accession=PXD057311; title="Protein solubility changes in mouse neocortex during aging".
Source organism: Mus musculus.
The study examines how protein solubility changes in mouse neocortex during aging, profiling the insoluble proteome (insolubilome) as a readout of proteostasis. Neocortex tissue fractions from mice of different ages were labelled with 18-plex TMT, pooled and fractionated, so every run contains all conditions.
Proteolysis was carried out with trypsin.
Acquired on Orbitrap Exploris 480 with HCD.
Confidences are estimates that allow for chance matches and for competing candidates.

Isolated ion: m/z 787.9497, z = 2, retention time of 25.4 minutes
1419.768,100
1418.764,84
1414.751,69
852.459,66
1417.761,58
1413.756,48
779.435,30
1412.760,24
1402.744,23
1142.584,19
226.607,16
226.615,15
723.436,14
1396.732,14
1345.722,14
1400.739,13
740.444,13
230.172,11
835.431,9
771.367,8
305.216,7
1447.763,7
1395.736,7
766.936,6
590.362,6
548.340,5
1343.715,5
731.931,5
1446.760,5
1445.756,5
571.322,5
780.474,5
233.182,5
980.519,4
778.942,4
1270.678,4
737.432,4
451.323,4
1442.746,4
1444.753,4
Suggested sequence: (tmtpro)-ERFDQSGK(tmtpro)
Certainty: high
Other possibilities: none
Mods: a TMTpro tag on the N-terminus and a TMTpro tag on K8; Chemical formula: C56[13C]14H113N15[15N]4O21; Mass error: +8.8 ppm; Share of listed intensity explained: 20%; Cleavages seen: 6 of 7; Source protein: Tubulin polymerization-promoting protein (Tppp, Q7TQD2); Organism: Mus musculus; Precursor neutral mass: 1573.885 Da; Order not shown by the fragments: S6-G7
Peak assignments: whole tag = 305.216; y1+ = 451.323; y7++ = 571.322; b2+ = 590.362; y4+ = 723.436; b3+ = 737.432; precursor-H2O++ = 778.942; precursor-NH3++ = 779.435; b4-NH3+ = 835.431; b4+ = 852.459; b5+ = 980.519